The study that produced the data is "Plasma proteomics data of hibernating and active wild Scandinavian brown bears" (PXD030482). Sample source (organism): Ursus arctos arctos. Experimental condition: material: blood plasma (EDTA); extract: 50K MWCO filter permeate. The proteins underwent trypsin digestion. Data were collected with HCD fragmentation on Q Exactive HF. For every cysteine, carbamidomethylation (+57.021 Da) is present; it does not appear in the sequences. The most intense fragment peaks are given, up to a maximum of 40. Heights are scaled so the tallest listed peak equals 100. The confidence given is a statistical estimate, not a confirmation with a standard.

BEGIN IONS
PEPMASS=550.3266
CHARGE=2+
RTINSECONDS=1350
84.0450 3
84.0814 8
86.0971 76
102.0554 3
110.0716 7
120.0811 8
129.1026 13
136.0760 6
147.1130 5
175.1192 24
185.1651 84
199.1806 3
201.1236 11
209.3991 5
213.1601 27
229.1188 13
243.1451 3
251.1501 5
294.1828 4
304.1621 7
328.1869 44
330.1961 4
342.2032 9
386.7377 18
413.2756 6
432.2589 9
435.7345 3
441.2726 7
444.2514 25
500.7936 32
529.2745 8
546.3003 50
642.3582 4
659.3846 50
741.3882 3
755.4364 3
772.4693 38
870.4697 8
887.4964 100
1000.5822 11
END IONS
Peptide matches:
1) VLDLINKER (prob. 0.99)
PTMs: none
Molecular formula: C48H86N14O15
Neutral mass: 1098.639 Da
Order taken from the database: none
Fragment assignments: 84.0450: immonium E-H2O, 84.0814: immonium K-NH3, 86.0971: immonium L/I, 102.0554: immonium E, 175.1192: y1+, 185.1651: a2+, 201.1236: LD-CO internal, 213.1601: b2+, 229.1188: LD internal, 243.1451: NK internal, 304.1621: y2+, 328.1869: b3+, 330.1961: y5++, 342.2032: LDL internal, 386.7377: y6++, 413.2756: a4+, 432.2589: y3+, 435.7345: y7-NH3++, 441.2726: b4+, 444.2514: y7++, 500.7936: y8++, 529.2745: y4-NH3+, 546.3003: y4+, 642.3582: y5-NH3+, 659.3846: y5+, 755.4364: y6-NH3+, 772.4693: y6+, 870.4697: y7-NH3+, 887.4964: y7+, 1000.5822: y8+